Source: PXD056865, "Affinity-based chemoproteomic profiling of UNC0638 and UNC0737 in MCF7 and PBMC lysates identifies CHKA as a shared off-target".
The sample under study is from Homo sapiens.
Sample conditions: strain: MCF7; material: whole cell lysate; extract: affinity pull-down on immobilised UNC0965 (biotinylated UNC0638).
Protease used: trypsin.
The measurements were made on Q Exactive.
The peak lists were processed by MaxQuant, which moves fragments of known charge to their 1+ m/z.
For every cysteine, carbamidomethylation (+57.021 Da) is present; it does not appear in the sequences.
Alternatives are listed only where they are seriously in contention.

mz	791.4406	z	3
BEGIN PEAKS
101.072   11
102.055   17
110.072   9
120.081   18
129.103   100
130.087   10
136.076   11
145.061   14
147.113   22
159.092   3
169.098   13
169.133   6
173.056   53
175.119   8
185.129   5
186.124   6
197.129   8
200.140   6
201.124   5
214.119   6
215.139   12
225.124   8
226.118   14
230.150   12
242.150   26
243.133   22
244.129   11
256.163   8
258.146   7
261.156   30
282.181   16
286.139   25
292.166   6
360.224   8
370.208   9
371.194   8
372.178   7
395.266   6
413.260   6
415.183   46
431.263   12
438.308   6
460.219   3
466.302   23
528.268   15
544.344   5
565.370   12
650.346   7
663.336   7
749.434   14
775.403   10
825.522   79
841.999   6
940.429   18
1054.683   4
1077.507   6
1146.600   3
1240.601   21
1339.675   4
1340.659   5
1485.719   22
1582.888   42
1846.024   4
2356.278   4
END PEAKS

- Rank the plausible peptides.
  (carb)-ELELYKEELQTKPALLAVNK (0.90)

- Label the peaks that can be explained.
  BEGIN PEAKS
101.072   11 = Imm-Q
102.055   17 = Imm-E
110.072   9 = ?
120.081   18 = ?
129.103   100 = y1-H2O
130.087   10 = y1-NH3
136.076   11 = Imm-Y
145.061   14 = a1
147.113   22 = y1
159.092   3 = ?
169.098   13 = ?
169.133   6 = ?
173.056   53 = b1
175.119   8 = ?
185.129   5 = ?
186.124   6 = ?
197.129   8 = ?
200.140   6 = ?
201.124   5 = ?
214.119   6 = ?
215.139   12 = ?
225.124   8 = ?
226.118   14 = ?
230.150   12 = ?
242.150   26 = ?
243.133   22 = ?
244.129   11 = y2-NH3
256.163   8 = ?
258.146   7 = a2
261.156   30 = y2
282.181   16 = PAL internal
286.139   25 = b2
292.166   6 = ?
360.224   8 = y3
370.208   9 = ?
371.194   8 = ELQ internal
372.178   7 = EEL internal
395.266   6 = PALL internal
413.260   6 = y8^2+
415.183   46 = b3
431.263   12 = y4
438.308   6 = ?
460.219   3 = ?
466.302   23 = PALLA internal
528.268   15 = b4
544.344   5 = y5
565.370   12 = PALLAV internal
650.346   7 = ?
663.336   7 = ?
749.434   14 = ?
775.403   10 = ?
825.522   79 = y8
841.999   6 = ?
940.429   18 = ?
1054.683   4 = ?
1077.507   6 = b8
1146.600   3 = ?
1240.601   21 = ?
1339.675   4 = ?
1340.659   5 = ?
1485.719   22 = ?
1582.888   42 = ?
1846.024   4 = ?
2356.278   4 = ?
END PEAKS

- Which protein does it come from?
  GTP-binding protein 10 (GTPBP10, A4D1E9), residues 260 to 279.

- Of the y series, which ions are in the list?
  y1, y2, y3, y4, y5 and y8.

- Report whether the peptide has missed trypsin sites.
  n = 1; after K6.